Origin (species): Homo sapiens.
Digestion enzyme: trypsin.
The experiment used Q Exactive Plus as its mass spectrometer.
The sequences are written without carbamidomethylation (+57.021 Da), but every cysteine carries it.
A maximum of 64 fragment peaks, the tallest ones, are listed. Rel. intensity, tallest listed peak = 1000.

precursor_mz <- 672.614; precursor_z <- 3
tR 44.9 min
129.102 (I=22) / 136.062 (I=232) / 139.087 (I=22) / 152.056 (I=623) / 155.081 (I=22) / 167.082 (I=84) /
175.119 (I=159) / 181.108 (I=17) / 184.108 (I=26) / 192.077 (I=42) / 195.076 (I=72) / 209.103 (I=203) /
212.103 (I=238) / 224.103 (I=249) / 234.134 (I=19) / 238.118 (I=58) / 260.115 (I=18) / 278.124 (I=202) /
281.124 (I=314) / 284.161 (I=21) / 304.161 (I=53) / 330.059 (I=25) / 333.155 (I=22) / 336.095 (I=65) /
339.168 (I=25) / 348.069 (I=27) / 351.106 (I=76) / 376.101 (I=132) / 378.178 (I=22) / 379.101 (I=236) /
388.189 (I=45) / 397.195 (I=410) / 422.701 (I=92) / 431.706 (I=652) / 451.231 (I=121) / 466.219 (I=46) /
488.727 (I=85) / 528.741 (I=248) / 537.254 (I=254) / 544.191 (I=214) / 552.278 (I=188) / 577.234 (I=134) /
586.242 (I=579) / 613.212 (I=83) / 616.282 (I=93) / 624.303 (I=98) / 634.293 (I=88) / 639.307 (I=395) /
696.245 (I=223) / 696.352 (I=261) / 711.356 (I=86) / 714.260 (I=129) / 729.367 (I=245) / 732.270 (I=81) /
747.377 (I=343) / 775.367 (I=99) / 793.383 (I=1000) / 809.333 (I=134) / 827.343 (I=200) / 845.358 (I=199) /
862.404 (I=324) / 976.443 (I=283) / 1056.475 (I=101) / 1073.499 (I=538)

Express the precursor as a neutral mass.
Using (m/z − 1.00728) × 3, the mass is 2014.820 Da.

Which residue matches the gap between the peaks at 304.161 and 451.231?
Gap: 147.070 | Match: phenylalanine (F) | Residue mass: 147.068

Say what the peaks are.
175.12 y1+
304.16 y2+
451.23 y3+
552.28 y4+
639.31 y5+
793.38 y7+
397.20 y7++
586.24 y10++
209.10 b2+
376.10 b3+
544.19 b5+
732.27 b7+
845.36 b8+
775.37 y7-H2O+
388.19 y7-H2O++
862.40 y8-H3PO4+
431.71 y8-H3PO4++
976.44 y9-H3PO4+
488.73 y9-H3PO4++
1073.50 y10-H3PO4+
537.25 y10-H3PO4++
577.23 y10-H2O++
278.12 b3-H3PO4+
613.21 b6-H2O+
634.29 b7-H3PO4+
714.26 b7-H2O+
747.38 b8-H3PO4+
827.34 b8-H2O+
181.11 a2+
155.08 int PG
184.11 int PN-CO
212.10 int PN
336.10 int S(ph)PA
379.10 int PNS(ph)

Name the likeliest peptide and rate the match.
AHS(ph)PASTLPNS(ph)PGSTFER
Assignment confidence: almost certain, 99%
Next best: none close

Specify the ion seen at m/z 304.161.
m/z 304.161 is assigned as y2+, that is, the last 2 residues (ER), charge 1+.

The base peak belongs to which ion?
Ion: y7+. m/z: 793.383. Corresponds to the last 7 residues (PGSTFER), charge 1+.

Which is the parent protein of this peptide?
Collagen alpha-1(XVII) chain (COL17A1, Q9UMD9), residues 83 to 100.

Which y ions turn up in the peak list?
y1, y2, y3, y4, y5, y7 and y10.